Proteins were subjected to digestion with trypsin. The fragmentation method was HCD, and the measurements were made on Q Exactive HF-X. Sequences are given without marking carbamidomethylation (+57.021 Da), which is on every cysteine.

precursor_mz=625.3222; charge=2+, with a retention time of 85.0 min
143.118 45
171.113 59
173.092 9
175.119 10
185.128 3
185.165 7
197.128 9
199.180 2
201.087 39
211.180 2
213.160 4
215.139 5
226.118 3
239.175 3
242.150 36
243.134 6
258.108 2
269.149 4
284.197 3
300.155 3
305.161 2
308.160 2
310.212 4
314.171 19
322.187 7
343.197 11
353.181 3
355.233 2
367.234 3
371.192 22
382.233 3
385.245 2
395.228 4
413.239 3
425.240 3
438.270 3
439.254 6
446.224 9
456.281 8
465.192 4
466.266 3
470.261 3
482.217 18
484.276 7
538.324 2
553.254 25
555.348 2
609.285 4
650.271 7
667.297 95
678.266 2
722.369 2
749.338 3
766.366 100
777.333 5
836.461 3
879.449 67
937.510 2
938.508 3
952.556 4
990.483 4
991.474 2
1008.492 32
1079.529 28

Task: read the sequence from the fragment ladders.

The precursor m/z of 625.3222 at charge 2+ translates to a neutral mass of 1248.630 Da.

y-ion series, C-terminus onward, starting at 19.018 (water plus a proton):
y1 175.119: +156.101 = R
y2 322.187: +147.068 = F
y3 482.217: +160.030 = C(+57.02)
y4 553.254: +71.037 = A
y5 667.297: +114.043 = N
y6 766.366: +99.069 = V
y7 879.449: +113.083 = L/I
y8 1008.492: +129.043 = E
y9 1079.529: +71.037 = A
Difference between MH+ and the last y ion: 170.11 = a mass that would fit A + V, or G + L/I

b series read N-terminus first; origin at a proton (1.007):
b2 171.113: +170.106 = a mass that would fit A + V, or G + L/I
b3 242.150: +71.037 = A
b4 371.192: +129.042 = E
b5 484.276: +113.084 = L/I

Partial sequence: <170.106>AELVNACFR. Read L as L or I.

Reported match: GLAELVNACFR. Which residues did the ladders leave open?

GL weighs 170.106, for the gap of 170.106.
Peptide mass: 1248.628 Da (calculated).

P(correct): 0.99
Annotated peaks:
  143.118 a2+
  171.113 b2+
  173.092 int(AE-CO)
  175.119 y1+
  185.128 int(LA)
  185.165 int(LV-CO)
  201.087 int(AE)
  213.160 int(LV)
  215.139 int(EL-CO)
  242.150 b3+
  243.134 int(EL)
  305.161 y2-NH3+
  314.171 int(LAE)
  322.187 y2+
  343.197 a4+
  353.181 b4-H2O+
  371.192 b4+
  413.239 int(AELV)
  456.281 a5+
  465.192 y3-NH3+
  466.266 b5-H2O+
  482.217 y3+
  484.276 b5+
  553.254 y4+
  650.271 y5-NH3+
  667.297 y5+
  749.338 y6-NH3+
  766.366 y6+
  879.449 y7+
  990.483 y8-H2O+
  991.474 y8-NH3+
  1008.492 y8+
  1079.529 y9+